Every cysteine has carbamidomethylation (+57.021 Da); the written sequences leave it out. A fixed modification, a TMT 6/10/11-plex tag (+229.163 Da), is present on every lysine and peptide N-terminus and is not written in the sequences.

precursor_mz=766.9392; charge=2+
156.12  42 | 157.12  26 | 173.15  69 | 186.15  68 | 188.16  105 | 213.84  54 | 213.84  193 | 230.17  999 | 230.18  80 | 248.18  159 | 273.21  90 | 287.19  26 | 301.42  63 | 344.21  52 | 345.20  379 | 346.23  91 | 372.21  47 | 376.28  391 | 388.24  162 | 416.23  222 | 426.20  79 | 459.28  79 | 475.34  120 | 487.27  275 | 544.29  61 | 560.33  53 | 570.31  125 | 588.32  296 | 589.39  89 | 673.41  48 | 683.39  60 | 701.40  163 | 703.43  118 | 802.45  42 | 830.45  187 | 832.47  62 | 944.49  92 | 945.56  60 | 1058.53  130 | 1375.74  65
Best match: DAATLENNVK - 99%
Modified residues: only the fixed ones
Precursor error: +1.7 ppm
Share of listed intensity explained: 75%
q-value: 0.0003
Protein's organism: Mus musculus
Neutral mass: 1531.864 Da
Order not fixed by the main ion series: none
Peaks accounted for:
mz,ion
230.17,cleaved tag
376.28,y1
345.20,b1
588.32,b4
487.27,b3
416.23,b2
830.45,b6
701.40,b5
388.24,a2
1058.53,b8
570.31,b4-H2O
475.34,y2
703.43,y4
944.49,b7
589.39,y3
459.28,a3
832.47,y5
683.39,b5-H2O
945.56,y6
560.33,a4
673.41,a5
802.45,a6

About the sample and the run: Origin (species): Mus musculus. Recorded for this sample: run type: fraction series; material: hippocampus; time: 12 months of age; extract: RIPA-insoluble fraction (8 M urea, 2% SDS); tmt mix: wild type and N40K transgenic; fraction: 32. Protein digestion was performed with trypsin. Spectra were acquired by HCD fragmentation; the instrument was Q Exactive HF.